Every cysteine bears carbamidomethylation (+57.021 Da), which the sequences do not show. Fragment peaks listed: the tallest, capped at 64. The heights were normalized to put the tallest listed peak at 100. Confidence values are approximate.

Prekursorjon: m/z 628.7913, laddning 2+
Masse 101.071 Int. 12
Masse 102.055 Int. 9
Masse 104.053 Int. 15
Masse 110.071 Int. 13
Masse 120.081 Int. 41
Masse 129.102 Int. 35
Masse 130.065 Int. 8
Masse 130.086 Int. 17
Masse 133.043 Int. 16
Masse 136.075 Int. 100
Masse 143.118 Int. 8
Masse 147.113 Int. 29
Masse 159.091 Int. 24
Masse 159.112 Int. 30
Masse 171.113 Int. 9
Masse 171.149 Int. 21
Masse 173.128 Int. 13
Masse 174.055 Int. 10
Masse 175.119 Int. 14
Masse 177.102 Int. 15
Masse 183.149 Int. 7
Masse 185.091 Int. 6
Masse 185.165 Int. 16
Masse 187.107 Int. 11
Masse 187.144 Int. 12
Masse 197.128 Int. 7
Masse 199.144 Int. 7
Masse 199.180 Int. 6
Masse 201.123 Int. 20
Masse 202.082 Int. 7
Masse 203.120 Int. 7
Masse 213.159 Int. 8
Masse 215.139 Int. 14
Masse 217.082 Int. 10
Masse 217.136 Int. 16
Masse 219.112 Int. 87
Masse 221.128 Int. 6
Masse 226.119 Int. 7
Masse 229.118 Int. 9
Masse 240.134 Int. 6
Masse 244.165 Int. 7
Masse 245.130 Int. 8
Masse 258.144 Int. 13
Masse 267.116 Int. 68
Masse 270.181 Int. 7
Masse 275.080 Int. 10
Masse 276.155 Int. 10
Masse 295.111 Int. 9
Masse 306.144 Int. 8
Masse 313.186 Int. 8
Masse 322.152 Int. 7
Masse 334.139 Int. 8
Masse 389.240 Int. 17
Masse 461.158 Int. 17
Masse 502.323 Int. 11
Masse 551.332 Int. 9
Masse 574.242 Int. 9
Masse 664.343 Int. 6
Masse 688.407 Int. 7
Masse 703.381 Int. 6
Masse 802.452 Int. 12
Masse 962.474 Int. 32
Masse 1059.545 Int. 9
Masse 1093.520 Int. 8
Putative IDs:
1. YMCNWLLEK (confidence 0.99)
Matched intensity: 45%; Cleavages seen: 8 of 8; Measured neutral mass: 1255.568 Da; Stretches of unproven order: none
Ions assigned: 102.055 E immonium | 104.053 M immonium | 129.102 y1-H2O+ | 130.086 y1-NH3+ | 133.043 C(cam) immonium | 136.075 Y immonium | 147.113 y1+ | 159.091 W immonium | 258.144 y2-H2O+ | 267.116 a2+ | 276.155 y2+ | 295.111 b2+ | 389.240 y3+ | 461.158 internal-CNW | 502.323 y4+ | 574.242 internal-CNWL | 688.407 y5+ | 802.452 y6+ | 962.474 y7+ | 1093.520 y8+

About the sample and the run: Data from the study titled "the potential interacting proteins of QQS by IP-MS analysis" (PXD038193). The sample was prepared from Arabidopsis thaliana. The sample: material: anthers; time: flower stage 12-15; genotype: wild type; extract: anti-FLAG immunoprecipitation. The enzyme used for digestion was trypsin. Mass spectrometer: LTQ. Fragmentation method: HCD.